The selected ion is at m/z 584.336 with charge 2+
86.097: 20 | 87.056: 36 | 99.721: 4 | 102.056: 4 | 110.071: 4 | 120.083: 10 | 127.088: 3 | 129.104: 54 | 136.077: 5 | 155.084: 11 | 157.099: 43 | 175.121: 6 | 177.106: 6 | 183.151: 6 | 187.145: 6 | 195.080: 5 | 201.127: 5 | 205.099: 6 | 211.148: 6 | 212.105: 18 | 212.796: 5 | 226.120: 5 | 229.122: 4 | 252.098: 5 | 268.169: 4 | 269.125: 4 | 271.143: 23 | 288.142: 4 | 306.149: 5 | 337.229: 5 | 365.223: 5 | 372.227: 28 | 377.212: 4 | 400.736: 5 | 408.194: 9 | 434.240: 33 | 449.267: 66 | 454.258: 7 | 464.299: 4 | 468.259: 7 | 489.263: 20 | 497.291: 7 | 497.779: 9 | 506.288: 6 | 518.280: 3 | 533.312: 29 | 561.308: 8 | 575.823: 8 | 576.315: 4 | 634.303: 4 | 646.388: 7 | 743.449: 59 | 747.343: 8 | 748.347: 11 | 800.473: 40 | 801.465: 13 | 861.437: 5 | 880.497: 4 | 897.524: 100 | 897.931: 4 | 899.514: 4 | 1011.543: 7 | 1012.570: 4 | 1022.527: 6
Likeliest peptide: GVNPGPIVGTTR
Assignment confidence: 99%
Modifications: none | Calculated monoisotopic mass: 1166.6408 Da | Matched intensity: 75% | Cleavages seen: 9 of 11 | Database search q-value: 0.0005 | Source protein: Lamina-associated polypeptide 2, isoform alpha (TMPO, P42166) | Species: Homo sapiens | Neutral mass: 1166.657 Da | Peptide ends: one end was not made by the enzyme
Peak identities:
86.097	immonium L/I
87.056	immonium N
127.088	int PG-CO
129.104	a2
155.084	int PG
157.099	b2
175.121	y1
183.151	int PI-CO
211.148	int PI
212.105	int NP
268.169	int GPI
269.125	int NPG
271.143	b3
365.223	int PGPI
372.227	y7++
377.212	y3
400.736	y8++
408.194	b5-NH3
434.240	y4
449.267	y9++
497.779	y10-NH3++
506.288	y10++
533.312	y5
575.823	prec-NH3++
646.388	y6
743.449	y7
800.473	y8
880.497	y9-NH3
897.524	y9

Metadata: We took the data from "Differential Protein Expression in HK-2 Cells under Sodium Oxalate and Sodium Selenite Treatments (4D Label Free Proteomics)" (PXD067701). Material from Homo sapiens was analysed. Sample conditions: strain: HK-2; material: cells. The digesting enzyme was trypsin. Fragmentation: HCD; instrument: Q Exactive.